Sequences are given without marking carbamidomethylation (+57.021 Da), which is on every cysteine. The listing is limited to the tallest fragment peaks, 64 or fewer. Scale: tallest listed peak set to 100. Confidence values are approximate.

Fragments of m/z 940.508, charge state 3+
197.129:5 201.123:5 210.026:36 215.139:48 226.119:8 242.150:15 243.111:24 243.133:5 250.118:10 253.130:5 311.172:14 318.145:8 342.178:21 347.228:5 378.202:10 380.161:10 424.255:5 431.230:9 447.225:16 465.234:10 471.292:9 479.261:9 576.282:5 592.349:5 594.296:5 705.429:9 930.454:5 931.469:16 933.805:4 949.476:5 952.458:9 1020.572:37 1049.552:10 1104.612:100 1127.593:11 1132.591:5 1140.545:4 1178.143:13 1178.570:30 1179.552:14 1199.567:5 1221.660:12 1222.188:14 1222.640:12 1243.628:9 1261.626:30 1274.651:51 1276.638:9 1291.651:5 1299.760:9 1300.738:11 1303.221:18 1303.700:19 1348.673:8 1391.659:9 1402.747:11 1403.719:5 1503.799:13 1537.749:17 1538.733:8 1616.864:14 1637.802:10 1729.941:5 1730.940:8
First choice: TIYSFPAPNVILTKPEVSEGTEVTVK (90%)
Modified residues: none
Formula: C129H207N29O41
Calculated mass: 2818.5004 Da
Matched intensity: 48%
Protein match: Intercellular adhesion molecule 1 (ICAM1, P05362)
Location: 306-331
Neutral mass: 2818.502 Da
Stretches of unproven order: T1-I2, P6-A7, P8-V10, P15-V17, S18-V23, T24-K26
Fragment matches: 197.129: b2-H2O, 201.123: int VT, 215.139: b2, 311.172: int PNV, 347.228: y3, 378.202: b3, 424.255: int PNVI, 447.225: b4-H2O, 465.234: b4, 479.261: int PAPNV, 592.349: int PAPNVI, 594.296: b5-H2O, 931.469: y9-H2O, 949.476: y9, 1020.572: y19^2, 1104.612: y21^2, 1178.143: y22^2, 1221.660: y23^2, 1274.651: y12, 1402.747: y13, 1503.799: y14, 1616.864: y15, 1729.941: y16, 1730.940: y16 iso1

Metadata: Organism: Homo sapiens. Conditions of this sample: material: lung tissue; clinical group: lung adenocarcinoma tumor; method: nanoLC-MS/MS, Q Exactive Plus, data-dependent, label-free. Fragmentation technique: HCD.